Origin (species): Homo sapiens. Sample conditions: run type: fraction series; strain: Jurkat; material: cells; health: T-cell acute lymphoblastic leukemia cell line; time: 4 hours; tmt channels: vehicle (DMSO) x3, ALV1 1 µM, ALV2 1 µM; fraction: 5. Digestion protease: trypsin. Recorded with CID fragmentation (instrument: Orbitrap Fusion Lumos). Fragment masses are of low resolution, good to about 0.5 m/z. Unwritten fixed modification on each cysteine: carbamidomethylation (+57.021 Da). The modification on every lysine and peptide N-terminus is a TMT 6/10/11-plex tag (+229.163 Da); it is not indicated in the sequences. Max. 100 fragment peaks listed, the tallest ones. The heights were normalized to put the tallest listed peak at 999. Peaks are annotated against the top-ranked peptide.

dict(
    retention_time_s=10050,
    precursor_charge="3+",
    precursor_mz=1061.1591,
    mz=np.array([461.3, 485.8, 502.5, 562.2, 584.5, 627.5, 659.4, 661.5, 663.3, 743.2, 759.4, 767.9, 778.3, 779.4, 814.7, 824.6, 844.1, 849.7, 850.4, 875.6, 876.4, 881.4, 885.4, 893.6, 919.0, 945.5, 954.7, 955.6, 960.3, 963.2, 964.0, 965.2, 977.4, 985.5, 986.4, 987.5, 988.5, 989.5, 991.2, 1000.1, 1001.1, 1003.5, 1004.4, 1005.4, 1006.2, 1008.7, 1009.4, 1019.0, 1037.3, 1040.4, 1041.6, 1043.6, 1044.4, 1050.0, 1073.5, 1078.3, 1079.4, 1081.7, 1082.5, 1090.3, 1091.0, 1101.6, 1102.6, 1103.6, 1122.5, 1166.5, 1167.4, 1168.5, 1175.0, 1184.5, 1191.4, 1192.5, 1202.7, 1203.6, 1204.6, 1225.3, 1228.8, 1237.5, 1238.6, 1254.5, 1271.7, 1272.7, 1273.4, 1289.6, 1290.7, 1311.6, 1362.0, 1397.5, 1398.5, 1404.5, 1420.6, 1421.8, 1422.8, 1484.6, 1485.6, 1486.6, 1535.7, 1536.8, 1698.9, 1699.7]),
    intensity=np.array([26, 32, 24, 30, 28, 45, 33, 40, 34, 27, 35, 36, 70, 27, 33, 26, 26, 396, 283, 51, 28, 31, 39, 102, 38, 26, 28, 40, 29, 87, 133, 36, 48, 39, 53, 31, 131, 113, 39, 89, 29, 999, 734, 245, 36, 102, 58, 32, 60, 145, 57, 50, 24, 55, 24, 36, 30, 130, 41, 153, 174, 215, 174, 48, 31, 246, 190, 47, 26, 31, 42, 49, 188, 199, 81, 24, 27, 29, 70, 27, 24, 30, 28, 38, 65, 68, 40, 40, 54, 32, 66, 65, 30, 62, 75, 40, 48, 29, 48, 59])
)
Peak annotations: 461.3 y4, 562.2 y5, 663.3 y6, 778.3 y7, 1003.5 y9, 1166.5 y10, 1237.5 y11, 1397.5 y12, 1484.6 y13, 881.4 y15 2+, 659.4 b4, 875.6 b6, 988.5 b7, 1101.6 b8, 1202.7 b9, 1289.6 b10, 1420.6 b11, 849.7 b13 2+, 1008.7 b16 2+, 1090.3 b17 2+, 986.4 y9-NH3, 1271.7 b10-H2O, 964.0 b15-H2O 2+, 779.4 y7 isotope, 876.4 b6 isotope, 987.5 y9-NH3 isotope, 1004.4 y9 isotope, 1102.6 b8 isotope, 1167.4 y10 isotope, 1421.8 b11 isotope
Peptide call: TSQIDTLLTSMNYSCAYPQDTTGNDR, 0.99
Calculated monoisotopic mass: 3180.4542 Da
Precursor error: +0.4 ppm
Share of listed intensity explained: 53%
Bonds covered: 16 of 25
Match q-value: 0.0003
Protein's organism: Homo sapiens
Order taken from the database: T1-I4, D5-T6, N12-Y13, P18-Q19, G23-R26